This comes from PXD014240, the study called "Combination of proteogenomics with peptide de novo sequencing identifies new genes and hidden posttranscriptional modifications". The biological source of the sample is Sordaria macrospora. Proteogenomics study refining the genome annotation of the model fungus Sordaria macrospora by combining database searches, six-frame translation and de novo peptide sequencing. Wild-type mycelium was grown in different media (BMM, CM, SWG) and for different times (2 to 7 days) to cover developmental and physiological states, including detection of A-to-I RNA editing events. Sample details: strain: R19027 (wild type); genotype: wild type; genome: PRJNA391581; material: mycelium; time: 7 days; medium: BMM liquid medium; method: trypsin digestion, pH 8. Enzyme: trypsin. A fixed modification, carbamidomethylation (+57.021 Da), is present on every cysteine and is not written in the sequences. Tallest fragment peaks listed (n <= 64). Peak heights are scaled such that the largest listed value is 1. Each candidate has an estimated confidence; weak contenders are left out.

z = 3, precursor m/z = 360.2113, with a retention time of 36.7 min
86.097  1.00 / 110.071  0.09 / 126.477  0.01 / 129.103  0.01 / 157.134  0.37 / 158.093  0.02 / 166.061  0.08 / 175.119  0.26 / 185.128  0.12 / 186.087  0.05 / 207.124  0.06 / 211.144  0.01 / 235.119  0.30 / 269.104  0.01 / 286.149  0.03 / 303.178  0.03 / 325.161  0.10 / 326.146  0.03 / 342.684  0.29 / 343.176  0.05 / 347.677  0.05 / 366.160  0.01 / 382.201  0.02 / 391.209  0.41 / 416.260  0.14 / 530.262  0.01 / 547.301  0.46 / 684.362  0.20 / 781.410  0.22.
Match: LAIPHMIQR - 99%
Modifications: none
Molecular formula: C48H83N15O11S
Monoisotopic mass: 1077.6117 Da
Precursor error: +0.3 ppm
Intensity explained: 91%
Backbone bonds with an ion: 7 of 8
Protein: Uncharacterized protein (SMACR_08180, A0A8S8ZIR6)
Residues: 154-162
Organism: Sordaria macrospora
Measured neutral mass: 1077.612 Da
Order taken from the database: L1-A2
Peak labels: 86.097 -> Imm-L/I, 110.071 -> Imm-H, 157.134 -> a(2), 158.093 -> y(1)-NH3, 175.119 -> y(1), 185.128 -> b(2), 207.124 -> internal PH-CO, 211.144 -> internal IP, 235.119 -> internal PH, 269.104 -> internal HM, 286.149 -> y(2)-NH3, 303.178 -> y(2), 342.684 -> y(5)²⁺, 366.160 -> internal PHM, 391.209 -> y(6)²⁺, 416.260 -> y(3), 547.301 -> y(4), 684.362 -> y(5), 781.410 -> y(6)